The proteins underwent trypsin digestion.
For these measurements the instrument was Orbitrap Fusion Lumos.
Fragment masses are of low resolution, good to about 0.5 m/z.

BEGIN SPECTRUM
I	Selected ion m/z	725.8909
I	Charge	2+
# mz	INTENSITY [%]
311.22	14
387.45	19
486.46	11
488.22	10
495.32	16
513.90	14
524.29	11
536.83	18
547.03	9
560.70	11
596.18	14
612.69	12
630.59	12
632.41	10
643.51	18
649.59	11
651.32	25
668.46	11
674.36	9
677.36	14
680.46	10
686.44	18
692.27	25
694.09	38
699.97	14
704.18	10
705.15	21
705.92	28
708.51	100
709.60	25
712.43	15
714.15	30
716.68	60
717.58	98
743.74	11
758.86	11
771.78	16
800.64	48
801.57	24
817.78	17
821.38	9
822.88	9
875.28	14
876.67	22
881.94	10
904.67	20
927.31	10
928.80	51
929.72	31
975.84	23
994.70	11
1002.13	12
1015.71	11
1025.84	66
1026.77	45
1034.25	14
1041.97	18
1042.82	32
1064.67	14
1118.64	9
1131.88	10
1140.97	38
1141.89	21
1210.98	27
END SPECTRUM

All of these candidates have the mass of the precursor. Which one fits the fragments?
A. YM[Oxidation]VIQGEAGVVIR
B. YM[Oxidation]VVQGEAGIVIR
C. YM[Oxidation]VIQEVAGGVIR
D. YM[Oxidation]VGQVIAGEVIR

A - YM[Oxidation]VIQGEAGVVIR. b and y ions matched in the spectrum: 11 for A, 7 for B, 8 for C and 6 for D.

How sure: 98%
Marked peaks:
| m/z | ion |
|---|---|
| 311.22 | b2 |
| 387.45 | y3 |
| 486.46 | y4 |
| 495.32 | a4 |
| 651.32 | b5 |
| 708.51 | b6 |
| 709.60 | b6 iso1 |
| 716.68 | precursor-H2O^2 |
| 743.74 | y7 |
| 800.64 | y8 |
| 801.57 | y8 iso1 |
| 928.80 | y9 |
| 929.72 | y9 iso1 |
| 1064.67 | b10 |
| 1140.97 | y11 |
| 1141.89 | y11 iso1 |